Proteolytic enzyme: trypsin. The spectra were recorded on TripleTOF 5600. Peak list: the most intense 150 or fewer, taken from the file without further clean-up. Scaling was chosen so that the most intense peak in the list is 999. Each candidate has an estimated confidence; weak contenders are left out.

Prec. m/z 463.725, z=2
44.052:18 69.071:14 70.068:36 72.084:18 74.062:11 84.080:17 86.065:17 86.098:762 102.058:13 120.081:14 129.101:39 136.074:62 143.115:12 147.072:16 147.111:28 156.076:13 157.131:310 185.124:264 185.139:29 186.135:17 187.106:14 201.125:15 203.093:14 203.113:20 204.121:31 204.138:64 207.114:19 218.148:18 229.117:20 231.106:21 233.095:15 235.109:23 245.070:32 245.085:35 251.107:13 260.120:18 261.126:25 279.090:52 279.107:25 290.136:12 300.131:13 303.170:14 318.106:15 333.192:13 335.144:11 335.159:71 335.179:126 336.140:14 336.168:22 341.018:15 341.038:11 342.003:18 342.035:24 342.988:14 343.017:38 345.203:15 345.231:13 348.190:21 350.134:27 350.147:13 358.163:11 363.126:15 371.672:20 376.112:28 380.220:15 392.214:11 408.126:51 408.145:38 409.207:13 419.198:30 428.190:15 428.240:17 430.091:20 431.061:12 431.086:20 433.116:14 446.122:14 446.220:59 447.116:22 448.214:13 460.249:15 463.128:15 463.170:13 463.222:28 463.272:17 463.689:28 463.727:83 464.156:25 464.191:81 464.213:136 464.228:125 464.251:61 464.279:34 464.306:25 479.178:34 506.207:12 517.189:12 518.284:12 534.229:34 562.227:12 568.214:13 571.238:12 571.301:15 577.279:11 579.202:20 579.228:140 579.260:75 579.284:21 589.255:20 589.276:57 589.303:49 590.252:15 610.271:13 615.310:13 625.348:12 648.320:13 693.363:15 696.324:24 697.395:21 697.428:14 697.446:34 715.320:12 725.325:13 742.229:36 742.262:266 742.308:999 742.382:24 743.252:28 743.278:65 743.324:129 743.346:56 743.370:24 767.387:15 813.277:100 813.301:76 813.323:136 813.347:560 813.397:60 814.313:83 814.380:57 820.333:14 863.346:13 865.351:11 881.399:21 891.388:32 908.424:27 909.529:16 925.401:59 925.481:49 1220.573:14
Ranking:
1. IAYDEMGK - 99%
Molecular formula: C40H63N9O14S | Bonds covered: 6 of 7 | Observed mass: 925.435 Da | Order not shown by the fragments: D4-E5
Annotated peaks: 742.308 [y6], 86.098 [L/I immonium], 813.347 [y7], 157.131 [a2], 185.124 [b2], 579.228 [y5], 335.179 [y3], 204.138 [y2], 136.074 [Y immonium], 446.220 [y4-H2O], 129.101 [y1-H2O], 408.145 [int. YDE], 479.178 [int. AYDE], 376.112 [int. DEM], 147.111 [y1], 350.134 [int. AYD], 235.109 [int. AY], 348.190 [b3], 371.672 [y6^2], 207.114 [int. AY-CO], 84.080 [K-NH3 immonium], 187.106 [y2-NH3], 290.136 [y5^2], 562.227 [y5-NH3]